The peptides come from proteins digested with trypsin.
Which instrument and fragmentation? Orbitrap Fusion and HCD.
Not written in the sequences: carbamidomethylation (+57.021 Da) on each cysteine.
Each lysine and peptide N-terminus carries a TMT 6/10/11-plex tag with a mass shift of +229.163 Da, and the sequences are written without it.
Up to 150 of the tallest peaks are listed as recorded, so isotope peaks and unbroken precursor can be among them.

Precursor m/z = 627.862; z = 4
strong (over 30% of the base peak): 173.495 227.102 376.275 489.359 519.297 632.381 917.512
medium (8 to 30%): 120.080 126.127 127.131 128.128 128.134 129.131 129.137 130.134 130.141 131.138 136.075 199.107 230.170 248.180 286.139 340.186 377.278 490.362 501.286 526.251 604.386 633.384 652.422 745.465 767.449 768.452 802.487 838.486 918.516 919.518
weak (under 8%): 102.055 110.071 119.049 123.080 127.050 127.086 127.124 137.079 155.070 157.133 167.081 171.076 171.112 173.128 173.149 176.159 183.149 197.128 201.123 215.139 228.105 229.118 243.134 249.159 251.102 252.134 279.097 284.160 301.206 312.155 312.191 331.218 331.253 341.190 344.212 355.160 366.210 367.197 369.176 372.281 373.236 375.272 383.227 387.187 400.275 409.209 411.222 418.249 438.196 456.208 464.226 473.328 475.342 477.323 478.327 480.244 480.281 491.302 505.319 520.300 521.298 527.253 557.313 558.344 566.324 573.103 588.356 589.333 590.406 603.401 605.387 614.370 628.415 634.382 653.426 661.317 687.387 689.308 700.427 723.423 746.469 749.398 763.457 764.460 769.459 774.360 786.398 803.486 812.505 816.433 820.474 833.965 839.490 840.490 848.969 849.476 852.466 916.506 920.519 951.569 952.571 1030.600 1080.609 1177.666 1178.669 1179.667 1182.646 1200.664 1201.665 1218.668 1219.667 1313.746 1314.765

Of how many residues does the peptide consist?
The peptide is 19 residues long.

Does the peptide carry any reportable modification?
Nope.

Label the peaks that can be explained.
376.275  y1
489.359  y2
652.422  y3
767.449  y4
838.486  y5
951.569  y6
1080.609  y7
1177.666  y8
589.333  y8++
331.218  b1
418.249  b2
519.297  b3
632.381  b4
745.465  b5
802.487  b6
917.512  b7
1030.600  b8
1218.668  b10
820.474  y5-H2O
501.286  b3-H2O
614.370  b4-H2O
1200.664  b10-H2O
1313.746  b11-H2O
491.302  a3
604.386  a4
171.112  LG internal
173.128  SI-CO internal
197.128  TI-H2O internal
199.107  PE-CO internal
201.123  SI internal
215.139  TI internal
227.102  PE internal
229.118  DI internal
243.134  EL internal
251.102  DY-CO internal
279.097  DY internal
286.139  LGD internal
340.186  IPE internal
387.187  GDIT internal
411.222  PELA internal
526.251  PELAD internal
689.308  PELADY internal
102.055  imm(E)
136.075  imm(Y)
230.170  cleaved tag
126.127  reporter ion
127.124  reporter ion
127.131  reporter ion
128.128  reporter ion
128.134  reporter ion
129.131  reporter ion
129.137  reporter ion
130.134  reporter ion
130.141  reporter ion
131.138  reporter ion
137.079  imm(Y) 13C
228.105  PE internal 13C
341.190  IPE internal 13C
377.278  y1 13C
490.362  y2 13C
520.300  b3 13C
527.253  PELAD internal 13C
605.387  a4 13C
633.384  b4 13C
634.382  b4 13C2
653.426  y3 13C
746.469  b5 13C
768.452  y4 13C
769.459  y4 13C2
803.486  b6 13C
839.490  y5 13C
840.490  y5 13C2
918.516  b7 13C
919.518  b7 13C2
920.519  b7 13C3
952.571  y6 13C
1178.669  y8 13C
1179.667  y8 13C2
1201.665  b10-H2O 13C
1219.667  b10 13C

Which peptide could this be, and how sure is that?
TSTILGDITSIPELADYIK
Certainty: confident, 99%